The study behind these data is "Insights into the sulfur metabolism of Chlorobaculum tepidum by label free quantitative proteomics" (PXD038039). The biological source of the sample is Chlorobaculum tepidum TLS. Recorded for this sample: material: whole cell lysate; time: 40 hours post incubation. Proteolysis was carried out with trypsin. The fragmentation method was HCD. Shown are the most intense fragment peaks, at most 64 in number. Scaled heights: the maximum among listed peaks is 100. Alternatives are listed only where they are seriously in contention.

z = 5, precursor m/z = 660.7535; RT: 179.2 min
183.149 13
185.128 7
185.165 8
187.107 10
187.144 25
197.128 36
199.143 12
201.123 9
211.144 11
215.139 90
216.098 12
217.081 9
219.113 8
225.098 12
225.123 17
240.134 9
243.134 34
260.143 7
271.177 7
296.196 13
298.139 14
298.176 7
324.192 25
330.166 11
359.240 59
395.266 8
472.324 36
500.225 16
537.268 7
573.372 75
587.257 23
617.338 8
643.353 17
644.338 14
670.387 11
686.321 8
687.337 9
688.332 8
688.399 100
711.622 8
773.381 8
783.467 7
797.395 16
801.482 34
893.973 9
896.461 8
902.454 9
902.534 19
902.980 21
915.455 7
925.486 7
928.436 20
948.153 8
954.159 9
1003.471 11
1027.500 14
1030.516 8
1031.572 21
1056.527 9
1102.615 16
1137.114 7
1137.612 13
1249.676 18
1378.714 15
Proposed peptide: ELVVSGAFHSPLMKPAEKEFAETLDTIAIR [strong, 90%]
Mods: none; Calculated monoisotopic mass: 3298.7271 Da; Error: +1.2 ppm; Intensity explained: 66%; Bonds covered: 12 of 29; From protein: Malonyl CoA-acyl carrier protein transacylase (fabD, Q8KAP1); Protein positions: 188-217; Taxon: Chlorobaculum tepidum; Precursor neutral mass: 3298.731 Da; Stretches of unproven order: E1-L2, V3-S10, P11-K18, A28-R30
Annotated peaks: internal PL-CO = 183.15, internal IA = 185.13, internal VS = 187.11, internal VV = 199.14, internal PL = 211.14, a2 = 215.14, internal SGA = 216.10, internal DT = 217.08, internal AF = 219.11, internal HS = 225.10, b2-H2O = 225.12, b2 = 243.13, internal MK = 260.14, y2-NH3 = 271.18, internal PAE = 298.14, internal SPL = 298.18, b3-H2O = 324.19, internal TLD = 330.17, y3 = 359.24, y4 = 472.32, y5 = 573.37, y6-H2O = 670.39, y6 = 688.40, y7-H2O = 783.47, y7 = 801.48, y16-NH3(2+) = 893.97, y8 = 902.53, y9 = 1031.57, y10 = 1102.62, y20(2+) = 1137.11, y20(2+) isotope = 1137.61, y11 = 1249.68, y12 = 1378.71